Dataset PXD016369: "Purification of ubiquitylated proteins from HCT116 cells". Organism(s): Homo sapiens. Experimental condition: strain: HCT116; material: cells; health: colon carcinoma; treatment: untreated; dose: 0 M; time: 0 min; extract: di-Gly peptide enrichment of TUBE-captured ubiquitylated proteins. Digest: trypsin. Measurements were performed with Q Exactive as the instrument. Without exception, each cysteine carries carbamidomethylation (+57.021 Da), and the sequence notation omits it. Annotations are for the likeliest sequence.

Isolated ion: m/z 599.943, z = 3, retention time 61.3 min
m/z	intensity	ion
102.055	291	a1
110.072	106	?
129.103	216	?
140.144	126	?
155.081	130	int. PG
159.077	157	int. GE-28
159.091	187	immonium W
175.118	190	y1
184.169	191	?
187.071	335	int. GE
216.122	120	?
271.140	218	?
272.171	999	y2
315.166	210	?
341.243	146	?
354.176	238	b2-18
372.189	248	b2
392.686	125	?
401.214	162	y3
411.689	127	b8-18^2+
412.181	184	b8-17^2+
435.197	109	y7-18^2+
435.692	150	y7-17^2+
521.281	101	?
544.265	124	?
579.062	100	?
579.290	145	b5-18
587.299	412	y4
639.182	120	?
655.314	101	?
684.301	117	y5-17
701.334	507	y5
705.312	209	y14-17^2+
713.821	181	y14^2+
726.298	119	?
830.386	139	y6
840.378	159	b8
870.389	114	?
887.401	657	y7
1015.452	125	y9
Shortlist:
1. EK(+114.04)PGAGEGAGENWEPR - high, 99%
Calculated mass: 1796.8078 Da
Share of listed intensity explained: 73%
From protein: Chondroitin sulfate synthase 2 (CHPF, Q8IZ52)
Residues: 72-87
Protein's organism: Homo sapiens
Observed mass: 1796.807 Da